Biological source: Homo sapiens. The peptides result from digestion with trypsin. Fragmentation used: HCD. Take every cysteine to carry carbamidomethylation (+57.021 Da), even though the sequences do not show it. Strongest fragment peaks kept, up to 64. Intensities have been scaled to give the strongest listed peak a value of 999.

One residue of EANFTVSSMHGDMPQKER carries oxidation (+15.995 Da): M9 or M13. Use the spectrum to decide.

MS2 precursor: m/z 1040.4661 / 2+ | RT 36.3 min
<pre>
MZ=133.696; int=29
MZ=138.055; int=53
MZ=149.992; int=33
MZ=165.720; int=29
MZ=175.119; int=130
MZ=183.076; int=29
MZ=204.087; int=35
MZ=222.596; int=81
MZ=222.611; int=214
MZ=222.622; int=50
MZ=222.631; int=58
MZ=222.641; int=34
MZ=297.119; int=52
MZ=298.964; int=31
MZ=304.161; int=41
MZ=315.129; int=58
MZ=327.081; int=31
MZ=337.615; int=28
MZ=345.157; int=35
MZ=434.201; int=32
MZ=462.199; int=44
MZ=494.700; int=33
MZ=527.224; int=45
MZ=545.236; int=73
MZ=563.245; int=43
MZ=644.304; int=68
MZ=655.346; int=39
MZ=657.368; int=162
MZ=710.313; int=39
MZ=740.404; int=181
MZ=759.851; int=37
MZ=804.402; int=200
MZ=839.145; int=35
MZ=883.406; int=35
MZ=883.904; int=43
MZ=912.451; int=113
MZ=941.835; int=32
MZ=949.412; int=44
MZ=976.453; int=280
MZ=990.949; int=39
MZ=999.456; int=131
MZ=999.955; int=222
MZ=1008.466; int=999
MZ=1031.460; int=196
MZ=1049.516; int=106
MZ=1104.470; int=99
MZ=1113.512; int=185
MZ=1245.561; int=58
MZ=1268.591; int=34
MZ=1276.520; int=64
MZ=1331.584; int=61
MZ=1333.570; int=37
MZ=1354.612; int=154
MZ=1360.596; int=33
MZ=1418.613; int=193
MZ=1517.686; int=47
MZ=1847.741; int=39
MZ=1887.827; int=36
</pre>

Result: site M13, EANFTVSSMHGDM(+15.99)PQKER. The signal assigned to y6 at 804.402, y8 at 976.453 and y9 at 1113.512 is compatible with M13 and not with M9.

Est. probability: 99%
Fragment ions:
* 175.119 = y1
* 183.076 = b2-H2O
* 297.119 = b3-H2O
* 304.161 = y2
* 315.129 = b3
* 434.201 = a4
* 462.199 = b4
* 545.236 = b5-H2O
* 563.245 = b5
* 644.304 = b6-H2O
* 657.368 = y5
* 740.404 = y6-CH4SO
* 804.402 = y6
* 883.406 = y15++
* 883.904 = y15++ M+1
* 912.451 = y8-CH4SO
* 949.412 = b9-H2O
* 976.453 = y8
* 1008.466 = prec-CH4SO++
* 1031.460 = prec-H2O++
* 1049.516 = y9-CH4SO
* 1104.470 = b10
* 1113.512 = y9
* 1276.520 = b12
* 1331.584 = y11
* 1354.612 = y12-CH4SO
* 1418.613 = y12
* 1517.686 = y13